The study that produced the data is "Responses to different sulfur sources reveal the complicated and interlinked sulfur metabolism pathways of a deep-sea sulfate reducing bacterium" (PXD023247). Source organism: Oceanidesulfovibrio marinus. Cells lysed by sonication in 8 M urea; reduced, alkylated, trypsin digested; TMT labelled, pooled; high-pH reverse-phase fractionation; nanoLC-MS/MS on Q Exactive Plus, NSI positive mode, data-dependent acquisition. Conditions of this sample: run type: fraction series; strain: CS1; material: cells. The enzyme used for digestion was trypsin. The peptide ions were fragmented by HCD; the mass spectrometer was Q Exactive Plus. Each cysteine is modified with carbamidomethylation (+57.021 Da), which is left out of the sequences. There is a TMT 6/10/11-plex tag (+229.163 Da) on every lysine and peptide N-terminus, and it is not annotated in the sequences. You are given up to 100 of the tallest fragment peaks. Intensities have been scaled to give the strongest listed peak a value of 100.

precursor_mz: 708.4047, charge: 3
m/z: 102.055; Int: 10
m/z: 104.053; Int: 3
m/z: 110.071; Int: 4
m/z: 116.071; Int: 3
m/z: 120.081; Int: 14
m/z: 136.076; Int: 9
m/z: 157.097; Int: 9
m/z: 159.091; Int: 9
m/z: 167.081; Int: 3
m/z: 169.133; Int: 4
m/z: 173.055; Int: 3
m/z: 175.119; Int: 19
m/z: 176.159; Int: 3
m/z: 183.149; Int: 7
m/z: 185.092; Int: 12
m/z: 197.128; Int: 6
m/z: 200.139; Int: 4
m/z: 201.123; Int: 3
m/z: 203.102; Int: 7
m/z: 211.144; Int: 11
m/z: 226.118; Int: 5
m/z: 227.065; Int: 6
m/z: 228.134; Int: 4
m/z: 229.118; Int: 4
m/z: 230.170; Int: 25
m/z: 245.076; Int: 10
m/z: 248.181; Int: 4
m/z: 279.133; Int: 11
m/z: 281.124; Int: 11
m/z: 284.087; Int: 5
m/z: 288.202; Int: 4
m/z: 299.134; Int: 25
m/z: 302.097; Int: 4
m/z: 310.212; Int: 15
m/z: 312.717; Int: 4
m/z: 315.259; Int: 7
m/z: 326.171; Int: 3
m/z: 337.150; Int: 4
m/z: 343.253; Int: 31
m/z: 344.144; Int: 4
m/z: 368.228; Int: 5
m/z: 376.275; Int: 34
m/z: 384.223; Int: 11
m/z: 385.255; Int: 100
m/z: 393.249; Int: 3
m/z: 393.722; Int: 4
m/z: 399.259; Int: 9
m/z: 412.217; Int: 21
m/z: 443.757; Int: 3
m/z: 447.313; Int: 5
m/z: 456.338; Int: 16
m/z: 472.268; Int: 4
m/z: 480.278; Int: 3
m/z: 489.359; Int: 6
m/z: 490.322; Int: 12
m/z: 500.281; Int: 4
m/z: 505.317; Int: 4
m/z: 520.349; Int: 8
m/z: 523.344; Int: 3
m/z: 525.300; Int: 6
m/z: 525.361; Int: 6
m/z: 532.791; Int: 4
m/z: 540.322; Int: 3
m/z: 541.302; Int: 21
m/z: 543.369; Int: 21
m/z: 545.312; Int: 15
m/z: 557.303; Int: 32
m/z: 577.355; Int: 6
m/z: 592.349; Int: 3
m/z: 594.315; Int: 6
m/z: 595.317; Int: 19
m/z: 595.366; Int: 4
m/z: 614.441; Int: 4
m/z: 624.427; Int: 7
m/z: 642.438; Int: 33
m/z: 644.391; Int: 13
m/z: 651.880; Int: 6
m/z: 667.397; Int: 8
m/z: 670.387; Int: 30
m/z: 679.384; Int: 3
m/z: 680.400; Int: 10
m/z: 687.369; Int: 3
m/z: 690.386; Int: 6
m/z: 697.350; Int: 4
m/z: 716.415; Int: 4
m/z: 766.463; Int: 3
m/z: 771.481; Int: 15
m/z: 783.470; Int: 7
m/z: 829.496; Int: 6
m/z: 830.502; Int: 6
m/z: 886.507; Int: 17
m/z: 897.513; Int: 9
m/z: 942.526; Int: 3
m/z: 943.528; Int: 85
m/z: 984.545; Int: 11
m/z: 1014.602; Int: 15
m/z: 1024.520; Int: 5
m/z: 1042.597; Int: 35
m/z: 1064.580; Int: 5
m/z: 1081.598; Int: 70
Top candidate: LLSVEDGVPSNLIGDPLR 99%
Modifications: only the fixed ones
Molecular formula: C91[13C]4H160N23[15N]O30
Calculated mass: 2122.1837 Da
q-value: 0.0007
Precursor neutral mass: 2122.192 Da
Order taken from the database: none
Peak labels: 102.06 (imm(E)), 157.10 (int(GV)), 167.08 (int(PS-H2O)), 169.13 (int(VP-CO)), 173.06 (int(DG)), 175.12 (y(1)), 183.15 (int(PL-CO)), 185.09 (int(PS)), 197.13 (int(VP)), 200.14 (int(NL-CO)), 201.12 (int(LS)), 211.14 (int(PL)), 227.07 (int(ED-H2O)), 228.13 (int(NL)), 229.12 (int(VE)), 230.17 (whole tag), 245.08 (int(ED)), 281.12 (int(PSN-H2O)), 284.09 (int(EDG-H2O)), 288.20 (y(2)), 299.13 (int(PSN)), 302.10 (int(EDG)), 315.26 (a(1)), 326.17 (int(DPL)), 343.25 (b(1)), 344.14 (int(VED)), 368.23 (y(3)-NH3), 385.26 (y(3)), 412.22 (int(PSNL)), 456.34 (b(2)), 500.28 (y(4)), 525.30 (int(PSNLI)), 525.36 (b(3)-H2O), 532.79 (y(10)-NH3++), 541.30 (y(10)++), 543.37 (b(3)), 557.30 (y(5)), 594.32 (y(17)+++), 614.44 (a(4)), 624.43 (b(4)-H2O), 642.44 (b(4)), 670.39 (y(6)), 771.48 (b(5)), 783.47 (y(7)), 886.51 (b(6)), 897.51 (y(8)), 943.53 (b(7)), 984.55 (y(9)), 1014.60 (a(8)), 1042.60 (b(8)), 1064.58 (y(10)-NH3), 1081.60 (y(10))